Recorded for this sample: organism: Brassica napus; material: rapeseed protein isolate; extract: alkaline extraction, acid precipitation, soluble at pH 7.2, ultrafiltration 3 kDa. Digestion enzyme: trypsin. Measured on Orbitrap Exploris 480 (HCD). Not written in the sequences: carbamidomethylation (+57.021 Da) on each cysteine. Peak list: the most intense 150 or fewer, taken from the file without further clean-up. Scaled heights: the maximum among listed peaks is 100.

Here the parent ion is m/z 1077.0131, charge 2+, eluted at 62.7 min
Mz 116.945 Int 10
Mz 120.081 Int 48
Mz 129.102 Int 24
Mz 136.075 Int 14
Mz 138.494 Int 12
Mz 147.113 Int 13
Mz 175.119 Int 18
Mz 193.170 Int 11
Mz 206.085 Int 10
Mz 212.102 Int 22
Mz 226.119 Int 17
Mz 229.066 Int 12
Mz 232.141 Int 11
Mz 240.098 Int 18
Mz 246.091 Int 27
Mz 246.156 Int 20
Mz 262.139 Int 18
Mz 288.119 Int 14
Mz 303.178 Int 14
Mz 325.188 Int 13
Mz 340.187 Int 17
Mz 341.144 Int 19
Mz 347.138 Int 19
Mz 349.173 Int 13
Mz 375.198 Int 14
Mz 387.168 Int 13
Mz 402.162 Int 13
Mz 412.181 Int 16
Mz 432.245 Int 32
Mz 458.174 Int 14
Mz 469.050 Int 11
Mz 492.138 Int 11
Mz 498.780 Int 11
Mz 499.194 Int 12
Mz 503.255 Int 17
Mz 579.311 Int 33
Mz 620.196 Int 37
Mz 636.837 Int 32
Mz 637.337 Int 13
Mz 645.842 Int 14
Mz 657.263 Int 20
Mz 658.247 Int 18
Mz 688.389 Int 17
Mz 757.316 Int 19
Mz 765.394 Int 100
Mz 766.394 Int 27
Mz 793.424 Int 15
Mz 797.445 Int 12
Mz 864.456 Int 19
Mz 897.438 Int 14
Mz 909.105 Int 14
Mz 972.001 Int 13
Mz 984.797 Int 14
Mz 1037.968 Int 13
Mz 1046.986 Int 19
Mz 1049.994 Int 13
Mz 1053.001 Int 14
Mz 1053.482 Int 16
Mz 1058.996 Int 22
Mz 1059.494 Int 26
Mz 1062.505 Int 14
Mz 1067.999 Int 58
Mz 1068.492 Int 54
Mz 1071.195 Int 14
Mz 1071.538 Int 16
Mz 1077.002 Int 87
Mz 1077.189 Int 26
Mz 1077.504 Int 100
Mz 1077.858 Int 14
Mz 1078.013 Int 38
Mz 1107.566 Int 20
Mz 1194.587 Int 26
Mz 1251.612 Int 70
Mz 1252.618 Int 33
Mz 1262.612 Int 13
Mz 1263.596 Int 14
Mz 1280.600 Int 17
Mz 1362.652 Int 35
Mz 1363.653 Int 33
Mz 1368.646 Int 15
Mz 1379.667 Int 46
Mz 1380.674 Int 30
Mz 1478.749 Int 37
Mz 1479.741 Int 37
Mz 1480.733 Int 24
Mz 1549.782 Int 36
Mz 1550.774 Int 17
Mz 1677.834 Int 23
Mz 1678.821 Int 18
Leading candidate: MNTEGAAVQGSGWVWFGLDK
Chance of being right: 0.99
Precursor error: +3.2 ppm
Intensity explained: 61%
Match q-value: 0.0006
Precursor neutral mass: 2152.012 Da
Order not shown by the fragments: M1-N2, G5-A6, G12-W13, G17-L18
Peak annotations:
mz,ion
147.113,y1
262.139,y2
432.245,y4
579.311,y5
765.394,y6
864.456,y7
1107.566,y9
1194.587,y10
1251.612,y11
1379.667,y12
1478.749,y13
1549.782,y14
1677.834,y16
246.091,b2
347.138,b3
129.102,y1-H2O
1362.652,y12-NH3
229.066,b2-NH3
458.174,b4-H2O
657.263,b7-H2O
658.247,b7-NH3
757.316,b8-NH3
1067.999,precursor-H2O 2+
1077.002,precursor 2+
288.119,int TEG
402.162,int NTEG
120.081,imm. F
766.394,y6 M+1
1068.492,precursor-H2O 2+ M+1
1077.504,precursor 2+ M+1
1078.013,precursor 2+ M+2
1252.618,y11 M+1
1363.653,y12-NH3 M+1
1380.674,y12 M+1
1479.741,y13 M+1
1480.733,y13 M+2
1550.774,y14 M+1